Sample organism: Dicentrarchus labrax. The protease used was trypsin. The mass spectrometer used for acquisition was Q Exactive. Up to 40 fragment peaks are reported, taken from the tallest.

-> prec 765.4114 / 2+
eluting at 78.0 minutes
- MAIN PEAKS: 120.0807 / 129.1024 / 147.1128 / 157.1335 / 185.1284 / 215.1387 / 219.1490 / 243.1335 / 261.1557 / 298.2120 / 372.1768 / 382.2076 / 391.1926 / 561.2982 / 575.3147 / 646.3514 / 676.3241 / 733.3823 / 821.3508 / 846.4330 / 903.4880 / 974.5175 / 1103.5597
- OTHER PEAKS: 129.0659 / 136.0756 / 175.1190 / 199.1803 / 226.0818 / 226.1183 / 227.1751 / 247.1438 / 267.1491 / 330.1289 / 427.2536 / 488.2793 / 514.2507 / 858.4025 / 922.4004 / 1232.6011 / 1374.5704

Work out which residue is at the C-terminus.
Lysine, i.e. K.

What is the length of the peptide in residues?
It has 15 residues.

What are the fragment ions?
{"y1 +K": 147.1128, "y2 +N": 261.1557, "y4 +NI": 488.2793, "y5 +S": 575.3147, "y6 +A": 646.3514, "y7 +S": 733.3823, "y9 +GL": 903.4880, "y10 +A": 974.5175, "y11 +E": 1103.5597, "y12 +E": 1232.6011, "b2 +AL": 185.1284, "b3 +L": 298.2120, "b4 +E": 427.2536, "y1-H2O": 129.1024, "a2": 157.1335, "int AG": 129.0659, "int LL-CO": 199.1803, "int LE-CO": 215.1387, "int LL": 227.1751, "int LE": 243.1335, "int EEA": 330.1289, "int LEE": 372.1768}

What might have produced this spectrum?
ALLEEAGLSASNINK - secure

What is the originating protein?
Heat shock 70 kDa protein 14 (hspa14, A0A8P4K1N9), residues 343 to 357.